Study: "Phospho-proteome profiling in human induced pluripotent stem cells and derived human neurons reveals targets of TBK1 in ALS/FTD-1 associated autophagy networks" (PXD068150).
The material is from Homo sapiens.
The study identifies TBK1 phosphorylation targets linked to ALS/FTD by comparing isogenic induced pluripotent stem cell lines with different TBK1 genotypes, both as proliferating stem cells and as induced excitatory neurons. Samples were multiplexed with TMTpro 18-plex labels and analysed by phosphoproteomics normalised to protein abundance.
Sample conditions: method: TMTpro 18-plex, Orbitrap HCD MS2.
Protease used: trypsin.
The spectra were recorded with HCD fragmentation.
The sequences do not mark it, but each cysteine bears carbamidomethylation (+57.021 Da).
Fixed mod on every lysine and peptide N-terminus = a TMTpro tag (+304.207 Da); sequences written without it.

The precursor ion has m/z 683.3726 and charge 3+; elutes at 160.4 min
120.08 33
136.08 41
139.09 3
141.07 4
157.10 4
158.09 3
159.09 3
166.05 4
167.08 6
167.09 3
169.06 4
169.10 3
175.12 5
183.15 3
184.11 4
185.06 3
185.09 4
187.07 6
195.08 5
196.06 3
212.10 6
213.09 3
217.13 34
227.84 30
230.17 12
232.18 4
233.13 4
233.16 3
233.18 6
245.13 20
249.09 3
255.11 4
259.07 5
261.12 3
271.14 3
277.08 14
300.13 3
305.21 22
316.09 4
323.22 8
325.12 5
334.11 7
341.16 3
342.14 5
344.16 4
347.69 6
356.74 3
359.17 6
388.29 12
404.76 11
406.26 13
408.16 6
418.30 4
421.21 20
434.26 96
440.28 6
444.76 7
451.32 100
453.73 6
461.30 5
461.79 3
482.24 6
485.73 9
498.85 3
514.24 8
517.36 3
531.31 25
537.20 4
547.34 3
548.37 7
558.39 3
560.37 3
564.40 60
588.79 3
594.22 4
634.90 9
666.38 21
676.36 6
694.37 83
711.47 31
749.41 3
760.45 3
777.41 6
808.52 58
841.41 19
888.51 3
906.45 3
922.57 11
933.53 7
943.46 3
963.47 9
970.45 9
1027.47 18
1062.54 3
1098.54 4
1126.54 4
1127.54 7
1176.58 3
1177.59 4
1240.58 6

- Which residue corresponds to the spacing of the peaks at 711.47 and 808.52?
  The residue mass of proline (P) is 97.05, which matches the gap of 97.05.

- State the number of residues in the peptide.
  It has 12 residues.

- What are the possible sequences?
  #1 EPYM[+15.9949]EGVNPFIK, probability 99%

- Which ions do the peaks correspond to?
  120.08 [immonium F] | 136.08 [immonium Y] | 157.10 [internal GV] | 169.06 [internal EG-H2O] | 184.11 [internal NP-CO] | 187.07 [internal EG] | 212.10 [internal NP] | 217.13 [internal PF-CO] | 233.13 [internal PY-CO] | 245.13 [internal PF] | 249.09 [internal M[+15.9949]E-CO] | 259.07 [internal M[+15.9949]E-H2O] | 261.12 [internal PY] | 271.14 [internal GVN] | 277.08 [internal M[+15.9949]E] | 305.21 [cleaved tag] | 316.09 [internal M[+15.9949]EG-H2O] | 334.11 [internal M[+15.9949]EG] | 359.17 [internal NPF] | 404.76 [y(4)²⁺] | 406.26 [a(1)] | 408.16 [internal PYM[+15.9949]] | 434.26 [b(1)] | 451.32 [y(1)] | 461.79 [y(5)²⁺] | 531.31 [b(2)] | 537.20 [internal PYM[+15.9949]E] | 564.40 [y(2)] | 594.22 [internal PYM[+15.9949]EG] | 666.38 [a(3)] | 676.36 [b(3)-H2O] | 694.37 [b(3)] | 711.47 [y(3)] | 777.41 [b(4)-CH4SO] | 808.52 [y(4)] | 841.41 [b(4)] | 906.45 [b(5)-CH4SO] | 922.57 [y(5)] | 963.47 [b(6)-CH4SO] | 970.45 [b(5)] | 1027.47 [b(6)] | 1062.54 [b(7)-CH4SO] | 1098.54 [a(7)] | 1126.54 [b(7)] | 1176.58 [b(8)-CH4SO] | 1177.59 [b(8)-CH4SO M+1] | 1240.58 [b(8)]

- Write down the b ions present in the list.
  b1, b2, b3, b4, b5, b6, b7 and b8.

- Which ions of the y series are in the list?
  y1, y2, y3, y4 and y5.